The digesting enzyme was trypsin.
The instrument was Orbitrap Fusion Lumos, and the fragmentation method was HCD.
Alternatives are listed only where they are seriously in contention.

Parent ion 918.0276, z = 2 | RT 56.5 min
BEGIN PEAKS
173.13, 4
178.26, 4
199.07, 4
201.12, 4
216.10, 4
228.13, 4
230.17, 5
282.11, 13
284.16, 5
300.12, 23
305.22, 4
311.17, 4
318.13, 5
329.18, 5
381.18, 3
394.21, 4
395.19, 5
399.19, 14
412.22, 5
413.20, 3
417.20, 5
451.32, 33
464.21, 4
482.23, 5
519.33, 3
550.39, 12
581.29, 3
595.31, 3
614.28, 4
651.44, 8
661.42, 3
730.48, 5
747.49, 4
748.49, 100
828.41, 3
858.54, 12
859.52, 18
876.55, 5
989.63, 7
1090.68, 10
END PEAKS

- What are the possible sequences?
  DTTVQSLTLQPTVK[+304.2071]
Match confidence: 99%

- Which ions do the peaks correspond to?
  748.49 is y4; 451.32 is y1; 300.12 is b3-H2O; 859.52 is y5-NH3; 399.19 is b4-H2O; 550.39 is y2; 858.54 is y5-H2O; 1090.68 is y7; 651.44 is y3; 989.63 is y6; 876.55 is y5; 318.13 is b3; 730.48 is y4-H2O; 417.20 is b4; 329.18 is int. TVQ; 228.13 is int. VQ; 173.13 is int. TV-CO; 305.22 is intact tag; 201.12 is int. TV; 199.07 is b2-H2O; 216.10 is int. QS; 311.17 is int. TVQ-H2O; 614.28 is b6-H2O; 828.41 is b8-H2O

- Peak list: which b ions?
  b3 and b4.

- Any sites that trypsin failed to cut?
  Missed sites: 0.